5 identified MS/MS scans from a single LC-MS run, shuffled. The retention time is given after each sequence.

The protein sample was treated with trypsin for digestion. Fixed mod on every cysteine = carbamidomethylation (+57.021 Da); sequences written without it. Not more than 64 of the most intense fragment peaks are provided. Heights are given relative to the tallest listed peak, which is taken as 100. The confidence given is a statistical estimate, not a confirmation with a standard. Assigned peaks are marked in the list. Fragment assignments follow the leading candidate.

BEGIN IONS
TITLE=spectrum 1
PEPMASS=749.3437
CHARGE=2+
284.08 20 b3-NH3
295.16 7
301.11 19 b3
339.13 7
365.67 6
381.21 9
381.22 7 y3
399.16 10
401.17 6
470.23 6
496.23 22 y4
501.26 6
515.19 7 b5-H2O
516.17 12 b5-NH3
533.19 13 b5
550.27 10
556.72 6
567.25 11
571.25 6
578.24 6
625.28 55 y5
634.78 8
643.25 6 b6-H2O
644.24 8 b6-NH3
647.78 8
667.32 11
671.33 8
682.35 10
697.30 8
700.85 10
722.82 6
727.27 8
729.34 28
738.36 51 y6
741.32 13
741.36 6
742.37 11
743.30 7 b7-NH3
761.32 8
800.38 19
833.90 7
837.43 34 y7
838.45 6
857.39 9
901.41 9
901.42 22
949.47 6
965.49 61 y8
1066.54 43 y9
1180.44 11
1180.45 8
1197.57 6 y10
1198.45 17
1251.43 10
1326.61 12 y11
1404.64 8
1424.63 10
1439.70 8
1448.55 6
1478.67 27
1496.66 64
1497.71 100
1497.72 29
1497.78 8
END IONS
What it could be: {"GNEMTQVLEDFSK": 0.99}
Eluted at 62.9 min

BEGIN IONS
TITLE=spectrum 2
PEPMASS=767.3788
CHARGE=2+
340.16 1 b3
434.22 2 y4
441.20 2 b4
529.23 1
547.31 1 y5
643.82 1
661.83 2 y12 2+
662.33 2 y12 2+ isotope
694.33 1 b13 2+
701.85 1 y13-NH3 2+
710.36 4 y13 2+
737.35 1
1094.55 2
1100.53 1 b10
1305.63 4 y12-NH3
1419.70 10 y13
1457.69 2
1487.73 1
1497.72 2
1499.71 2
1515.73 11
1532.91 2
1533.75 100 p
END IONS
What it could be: {"NPQTGETMKIEASK": 0.99}
Eluted at 9.0 min

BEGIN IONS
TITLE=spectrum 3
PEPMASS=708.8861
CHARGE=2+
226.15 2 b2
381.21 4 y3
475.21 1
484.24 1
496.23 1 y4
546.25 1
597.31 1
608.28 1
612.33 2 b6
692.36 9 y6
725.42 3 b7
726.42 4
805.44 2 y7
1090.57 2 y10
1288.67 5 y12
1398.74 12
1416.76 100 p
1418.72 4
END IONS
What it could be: {"KPTGDLIPVDYAK": 0.99}
Eluted at 32.8 min

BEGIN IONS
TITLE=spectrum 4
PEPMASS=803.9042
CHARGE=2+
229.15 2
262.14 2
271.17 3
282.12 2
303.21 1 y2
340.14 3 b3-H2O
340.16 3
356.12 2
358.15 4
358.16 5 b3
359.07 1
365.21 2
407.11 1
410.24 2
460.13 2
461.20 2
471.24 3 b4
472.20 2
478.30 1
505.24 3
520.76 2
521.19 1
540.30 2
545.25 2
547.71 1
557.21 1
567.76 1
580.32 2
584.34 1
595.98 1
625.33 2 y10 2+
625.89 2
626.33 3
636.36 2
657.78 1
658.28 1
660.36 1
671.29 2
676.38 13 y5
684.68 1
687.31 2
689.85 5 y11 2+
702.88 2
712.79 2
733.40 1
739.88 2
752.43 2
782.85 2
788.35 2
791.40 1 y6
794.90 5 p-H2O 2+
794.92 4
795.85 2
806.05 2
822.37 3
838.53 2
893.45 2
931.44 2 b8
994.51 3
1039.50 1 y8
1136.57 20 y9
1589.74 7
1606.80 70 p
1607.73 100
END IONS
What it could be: {"EVELPFTDPEFRK": 0.99}
Eluted at 53.8 min

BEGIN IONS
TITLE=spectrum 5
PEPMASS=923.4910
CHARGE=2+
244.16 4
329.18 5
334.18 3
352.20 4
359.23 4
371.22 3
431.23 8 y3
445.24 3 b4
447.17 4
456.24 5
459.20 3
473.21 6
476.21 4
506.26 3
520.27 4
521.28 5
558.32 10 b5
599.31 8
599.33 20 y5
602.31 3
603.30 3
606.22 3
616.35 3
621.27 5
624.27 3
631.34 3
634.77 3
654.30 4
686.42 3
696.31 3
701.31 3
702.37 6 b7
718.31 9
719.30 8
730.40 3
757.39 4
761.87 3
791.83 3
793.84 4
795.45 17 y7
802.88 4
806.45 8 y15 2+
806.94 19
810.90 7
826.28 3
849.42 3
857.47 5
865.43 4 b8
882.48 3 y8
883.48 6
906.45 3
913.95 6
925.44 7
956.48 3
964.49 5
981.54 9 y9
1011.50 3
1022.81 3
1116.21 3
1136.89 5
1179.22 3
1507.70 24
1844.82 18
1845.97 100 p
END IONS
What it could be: {"FSPLLGSYVSPVPAQQR": 0.99}
Eluted at 61.5 min